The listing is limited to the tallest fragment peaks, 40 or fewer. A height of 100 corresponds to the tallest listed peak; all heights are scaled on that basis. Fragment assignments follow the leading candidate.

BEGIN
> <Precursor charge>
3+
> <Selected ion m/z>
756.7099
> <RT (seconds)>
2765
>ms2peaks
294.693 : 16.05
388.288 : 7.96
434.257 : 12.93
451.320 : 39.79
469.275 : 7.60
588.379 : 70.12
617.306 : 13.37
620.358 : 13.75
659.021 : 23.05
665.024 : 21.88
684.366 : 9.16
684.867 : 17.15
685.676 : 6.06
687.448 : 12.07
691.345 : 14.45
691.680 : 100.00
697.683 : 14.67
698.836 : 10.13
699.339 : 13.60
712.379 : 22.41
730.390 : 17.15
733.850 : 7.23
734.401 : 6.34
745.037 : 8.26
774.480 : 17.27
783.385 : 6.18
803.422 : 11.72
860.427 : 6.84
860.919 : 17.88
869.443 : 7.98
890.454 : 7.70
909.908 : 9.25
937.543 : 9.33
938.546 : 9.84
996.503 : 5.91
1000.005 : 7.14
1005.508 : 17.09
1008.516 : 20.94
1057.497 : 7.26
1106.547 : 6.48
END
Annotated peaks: y1 at 451.320, y2 at 588.379, y2 2+ at 294.693, y3 at 687.448, y4 at 774.480, y5 at 937.543, y5 2+ at 469.275, y9 2+ at 684.366, b1 at 434.257, b3 at 620.358, b4 at 734.401, b5-H3PO4 at 803.422, b6-H3PO4 at 890.454, y5 iso1 at 938.546
Candidates, best first: {"(+304.21)-ESVNS(+79.97)SSQQYSVHK(+304.21)": 0.85, "(+304.21)-ESVNSS(+79.97)SQQYSVHK(+304.21)": 0.05, "(+304.21)-ESVNSSS(+79.97)QQYSVHK(+304.21)": 0.05}
The fragments leave the site open.
Elemental formula: C81[13C]14H153N22[15N]4O35P; Calculated monoisotopic mass: 2267.1080 Da; Mass error: -0.1 ppm; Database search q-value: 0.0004; Protein's organism: Plasmodium falciparum; Precursor neutral mass: 2267.108 Da; Residues the ladder does not order: S2-V3, S6-Q9

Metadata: The specimen is from Plasmodium falciparum 3D7. Sample details: strain: 3D7; material: schizonts; treatment: compound 2 for 2 h then washout for 15 min; extract: phosphopeptides (SMOAC TiO2 and Fe-NTA), high pH reversed-phase fraction; tmt mix: PKG-GFP control, pkg T695A and pkg T695E lines (rapamycin treated), 3 biological x 2 technical replicates; fraction: 4. The protease used was trypsin. These are CID spectra acquired on Orbitrap Eclipse.